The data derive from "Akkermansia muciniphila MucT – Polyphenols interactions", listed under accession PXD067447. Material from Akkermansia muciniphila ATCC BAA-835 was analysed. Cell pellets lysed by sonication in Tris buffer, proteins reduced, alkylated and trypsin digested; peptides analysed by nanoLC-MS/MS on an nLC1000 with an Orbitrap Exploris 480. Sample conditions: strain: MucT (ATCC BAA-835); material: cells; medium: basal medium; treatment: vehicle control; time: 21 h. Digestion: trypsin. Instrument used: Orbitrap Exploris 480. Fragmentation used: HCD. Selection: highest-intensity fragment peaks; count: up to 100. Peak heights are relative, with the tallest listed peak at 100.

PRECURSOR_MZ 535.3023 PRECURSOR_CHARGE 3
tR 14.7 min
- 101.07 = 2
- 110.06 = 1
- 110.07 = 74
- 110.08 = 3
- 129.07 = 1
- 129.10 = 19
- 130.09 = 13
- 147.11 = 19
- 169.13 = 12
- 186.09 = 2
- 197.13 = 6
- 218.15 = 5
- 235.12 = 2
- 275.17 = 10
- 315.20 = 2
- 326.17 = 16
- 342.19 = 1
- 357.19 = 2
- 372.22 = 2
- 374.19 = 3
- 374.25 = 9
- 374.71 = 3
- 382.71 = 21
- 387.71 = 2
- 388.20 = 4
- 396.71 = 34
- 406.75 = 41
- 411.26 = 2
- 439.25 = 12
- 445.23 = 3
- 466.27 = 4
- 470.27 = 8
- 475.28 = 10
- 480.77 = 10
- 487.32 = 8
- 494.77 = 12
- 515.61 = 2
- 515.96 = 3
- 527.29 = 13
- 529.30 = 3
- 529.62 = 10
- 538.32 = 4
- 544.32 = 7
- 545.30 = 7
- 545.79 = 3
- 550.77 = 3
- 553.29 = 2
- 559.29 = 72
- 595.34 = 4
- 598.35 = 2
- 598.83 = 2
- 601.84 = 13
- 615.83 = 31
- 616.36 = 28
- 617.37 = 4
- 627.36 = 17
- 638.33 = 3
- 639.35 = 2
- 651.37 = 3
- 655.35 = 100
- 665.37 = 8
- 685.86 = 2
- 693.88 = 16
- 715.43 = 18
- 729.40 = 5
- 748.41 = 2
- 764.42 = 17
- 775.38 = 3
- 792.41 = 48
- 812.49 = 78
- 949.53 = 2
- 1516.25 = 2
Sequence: REALGQHPVEIVGAK
Assignment confidence: 99%
Molecular formula: C70H118N22O21; Theoretical neutral mass: 1602.8842 Da; Mass error: +0.5 ppm; Intensity explained: 84%; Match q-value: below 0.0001; Source protein: Ketol-acid reductoisomerase (NADP(+)) (ilvC, B2URB8); Residues: 304-318; Species: Akkermansia muciniphila; Residues the ladder does not order: R1-A3
Peak labels:
m/z 101.07: imm. Q
m/z 110.07: imm. H
m/z 129.07: int(GA)
m/z 129.10: y1-H2O
m/z 130.09: y1-NH3
m/z 147.11: y1
m/z 169.13: int(PV-CO)
m/z 186.09: int(GQ)
m/z 197.13: int(PV)
m/z 218.15: y2
m/z 235.12: int(HP)
m/z 275.17: y3
m/z 326.17: int(PVE)
m/z 357.19: b3
m/z 387.71: b7-H2O 2+
m/z 388.20: b7-NH3 2+
m/z 396.71: b7 2+
m/z 406.75: y8 2+
m/z 439.25: int(PVEI)
m/z 445.23: b8 2+
m/z 466.27: y9-H2O 2+
m/z 470.27: b4
m/z 475.28: y9 2+
m/z 487.32: y5
m/z 494.77: b9 2+
m/z 527.29: b5
m/z 529.30: precursor-H2O 3+
m/z 529.62: precursor-NH3 3+
m/z 538.32: int(PVEIV)
m/z 550.77: b10-NH3 2+
m/z 559.29: b10 2+
m/z 595.34: int(PVEIVG)
m/z 598.35: y6-H2O
m/z 615.83: b11 2+
m/z 627.36: a6
m/z 655.35: b6
m/z 665.37: b12 2+
m/z 693.88: b13 2+
m/z 715.43: y7
m/z 729.40: b14 2+
m/z 764.42: a7
m/z 775.38: b7-NH3
m/z 792.41: b7
m/z 812.49: y8